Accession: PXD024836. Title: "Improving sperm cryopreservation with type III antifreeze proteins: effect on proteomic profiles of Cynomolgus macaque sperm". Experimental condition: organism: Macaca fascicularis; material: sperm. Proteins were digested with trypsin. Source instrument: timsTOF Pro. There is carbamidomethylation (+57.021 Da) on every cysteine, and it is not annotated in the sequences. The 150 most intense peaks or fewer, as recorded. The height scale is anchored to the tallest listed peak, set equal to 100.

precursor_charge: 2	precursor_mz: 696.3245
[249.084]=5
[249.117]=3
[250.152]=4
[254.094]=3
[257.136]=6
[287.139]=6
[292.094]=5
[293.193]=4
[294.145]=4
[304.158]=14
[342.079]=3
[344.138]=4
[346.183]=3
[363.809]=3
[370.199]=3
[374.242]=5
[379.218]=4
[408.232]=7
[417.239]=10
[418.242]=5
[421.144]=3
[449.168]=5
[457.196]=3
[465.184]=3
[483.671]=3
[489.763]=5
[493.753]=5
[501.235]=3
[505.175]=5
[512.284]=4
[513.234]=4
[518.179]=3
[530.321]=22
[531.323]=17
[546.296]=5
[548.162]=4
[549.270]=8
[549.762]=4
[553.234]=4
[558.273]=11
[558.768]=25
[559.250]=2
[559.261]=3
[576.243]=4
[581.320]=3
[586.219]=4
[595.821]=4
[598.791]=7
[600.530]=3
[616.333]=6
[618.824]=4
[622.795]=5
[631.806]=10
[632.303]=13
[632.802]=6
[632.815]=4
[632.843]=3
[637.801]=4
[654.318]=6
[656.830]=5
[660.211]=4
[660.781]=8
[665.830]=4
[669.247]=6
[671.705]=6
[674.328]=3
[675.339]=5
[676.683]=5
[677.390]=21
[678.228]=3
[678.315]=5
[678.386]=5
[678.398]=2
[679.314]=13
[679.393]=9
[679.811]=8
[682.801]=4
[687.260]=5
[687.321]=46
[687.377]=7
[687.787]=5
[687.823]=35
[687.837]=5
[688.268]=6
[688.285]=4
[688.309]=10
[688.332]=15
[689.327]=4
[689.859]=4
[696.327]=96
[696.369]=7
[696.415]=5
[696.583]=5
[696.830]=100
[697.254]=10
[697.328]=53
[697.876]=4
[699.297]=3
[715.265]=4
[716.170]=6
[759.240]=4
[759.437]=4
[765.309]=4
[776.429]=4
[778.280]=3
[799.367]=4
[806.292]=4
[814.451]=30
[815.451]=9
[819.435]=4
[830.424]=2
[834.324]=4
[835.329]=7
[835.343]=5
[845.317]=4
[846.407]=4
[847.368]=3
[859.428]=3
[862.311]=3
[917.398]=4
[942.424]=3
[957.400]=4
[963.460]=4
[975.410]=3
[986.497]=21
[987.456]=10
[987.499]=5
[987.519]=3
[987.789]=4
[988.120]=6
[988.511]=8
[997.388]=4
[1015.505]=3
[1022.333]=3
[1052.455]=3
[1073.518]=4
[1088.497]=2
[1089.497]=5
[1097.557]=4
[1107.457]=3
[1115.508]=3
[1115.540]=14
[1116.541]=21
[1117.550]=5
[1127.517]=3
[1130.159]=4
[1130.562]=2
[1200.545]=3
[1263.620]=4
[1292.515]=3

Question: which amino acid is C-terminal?
R = arginine.

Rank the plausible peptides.
EFQ[+0.9840]GDHFLLER
Conf.: near certain, 99%

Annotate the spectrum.
* 304.158 = y2+
* 374.242 = internal FLL
* 417.239 = y3+
* 418.242 = y3+ M+1
* 493.753 = y8++
* 530.321 = y4+
* 549.270 = y9-H2O++
* 549.762 = y9-NH3++
* 558.273 = y9++
* 622.795 = y10-H2O++
* 631.806 = y10++
* 632.303 = y10++ M+1
* 632.802 = y10++ M+2
* 677.390 = y5+
* 687.321 = p-H2O++
* 687.823 = p-H2O++ M+1
* 696.327 = p++
* 715.265 = b6+
* 814.451 = y6+
* 815.451 = y6+ M+1
* 957.400 = b8-H2O+
* 975.410 = b8+
* 986.497 = y8+
* 987.499 = y8+ M+1
* 1088.497 = b9+
* 1115.540 = y9+

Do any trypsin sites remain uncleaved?
None were missed.

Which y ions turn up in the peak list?
y2, y3, y4, y5, y6, y8, y9 and y10.

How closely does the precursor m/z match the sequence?
With a calculated m/z of 696.3331, the error comes to -12.4 ppm.